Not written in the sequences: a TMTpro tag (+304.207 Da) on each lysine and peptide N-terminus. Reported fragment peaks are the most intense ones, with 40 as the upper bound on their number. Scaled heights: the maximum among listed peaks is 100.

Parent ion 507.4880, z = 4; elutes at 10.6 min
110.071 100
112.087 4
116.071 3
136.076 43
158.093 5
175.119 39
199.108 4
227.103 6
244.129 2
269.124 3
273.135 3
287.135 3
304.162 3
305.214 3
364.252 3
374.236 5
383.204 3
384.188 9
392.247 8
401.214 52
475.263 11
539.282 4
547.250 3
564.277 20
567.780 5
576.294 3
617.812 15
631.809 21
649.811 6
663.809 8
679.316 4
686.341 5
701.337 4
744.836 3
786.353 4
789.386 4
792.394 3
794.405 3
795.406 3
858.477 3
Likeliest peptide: SM(ox)MGEREGQHYPER [confident, 98%]
PTMs: oxidation on M2; Formula: C77[13C]7H132N24[15N]2O28S2; Mass error: -4.6 ppm; Share of listed intensity explained: 76%; Bonds covered: 8 of 13; Protein match: Scaffold attachment factor B1 (SAFB, Q15424); Location: 770-783; Organism: Homo sapiens
Marked peaks: 110.07 H immonium; 401.21 y3+; 136.08 Y immonium; 175.12 y1+; 564.28 y4+; 384.19 y3-NH3+; 663.81 b9++; 392.25 b1+; 227.10 PE internal; 158.09 y1-NH3+; 112.09 R-NH3 immonium; 679.32 y11++; 539.28 b2+; 701.34 y5+; 199.11 PE-CO internal; 304.16 y2+; 744.84 y12++; 383.20 y3-H2O+; 364.25 a1+; 287.14 y2-NH3+; 305.21 whole tag; 547.25 y4-NH3+

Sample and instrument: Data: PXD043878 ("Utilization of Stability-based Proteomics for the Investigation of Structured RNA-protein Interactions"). The sample comes from Homo sapiens. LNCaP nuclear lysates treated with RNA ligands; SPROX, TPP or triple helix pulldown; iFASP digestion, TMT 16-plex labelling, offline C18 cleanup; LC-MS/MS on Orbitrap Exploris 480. Sample details: strain: LNCaP; material: nuclear lysate. Proteolysis was carried out with trypsin. MS instrument: Orbitrap Exploris 480 | fragmentation: HCD.